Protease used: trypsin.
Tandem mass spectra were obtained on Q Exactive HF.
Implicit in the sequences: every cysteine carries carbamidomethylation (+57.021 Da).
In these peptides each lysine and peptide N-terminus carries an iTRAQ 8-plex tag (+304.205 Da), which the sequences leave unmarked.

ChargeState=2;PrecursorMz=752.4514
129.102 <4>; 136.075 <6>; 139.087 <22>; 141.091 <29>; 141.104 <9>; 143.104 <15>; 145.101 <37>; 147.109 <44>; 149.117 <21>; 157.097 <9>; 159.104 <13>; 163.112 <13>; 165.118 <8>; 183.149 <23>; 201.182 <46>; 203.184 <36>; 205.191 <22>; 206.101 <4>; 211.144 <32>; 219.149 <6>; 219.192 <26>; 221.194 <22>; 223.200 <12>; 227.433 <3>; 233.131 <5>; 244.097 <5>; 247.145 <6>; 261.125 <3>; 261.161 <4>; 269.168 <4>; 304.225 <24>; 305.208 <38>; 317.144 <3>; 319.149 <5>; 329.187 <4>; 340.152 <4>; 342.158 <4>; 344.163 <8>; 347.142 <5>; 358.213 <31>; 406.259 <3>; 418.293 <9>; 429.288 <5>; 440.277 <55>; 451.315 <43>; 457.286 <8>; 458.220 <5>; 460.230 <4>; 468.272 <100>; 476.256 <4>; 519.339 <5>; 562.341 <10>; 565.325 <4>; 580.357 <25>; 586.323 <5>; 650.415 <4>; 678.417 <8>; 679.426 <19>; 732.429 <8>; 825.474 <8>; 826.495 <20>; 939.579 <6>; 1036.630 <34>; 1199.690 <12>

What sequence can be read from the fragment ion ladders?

The neutral mass of the precursor (m/z 752.4514, 2+) is 1502.888 Da.

y ions read from the C-terminal end; the starting point is water plus a proton (19.018):
y1 451.315: +432.297 = K(+304.21)
y2 580.357: +129.042 = E
y3 679.426: +99.069 = V
y4 826.495: +147.069 = F
y5 939.579: +113.084 = L/I
y6 1036.630: +97.051 = P
Delta mass, final y ion to intact peptide (MH+): 467.27 = Y with the terminal +304.21

The b ladder begins at 1.007 (a proton) and is read from the N-terminus:
b1 468.272: +467.265 = Y with the terminal +304.21
b2 565.325: +97.053 = P
b3 678.417: +113.092 = L/I
b4 825.474: +147.057 = F
From the last b ion to the whole peptide (MH+ - H2O): 660.41 = an open gap

YPIFVEK matches; calculated mass 1502.896 Da. The ladders do not distinguish L from I.

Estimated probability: 99%
Matched peaks: 468.272 (b1) | 440.277 (a1) | 451.315 (y1) | 305.208 (cleaved tag) | 1036.630 (y6) | 358.213 (PIF internal) | 580.357 (y2) | 826.495 (y4) | 679.426 (y3) | 562.341 (y2-18) | 825.474 (b4) | 678.417 (b3) | 136.075 (imm Y) | 939.579 (y5) | 586.323 (PIFVE internal) | 565.325 (b2) | 650.415 (a3)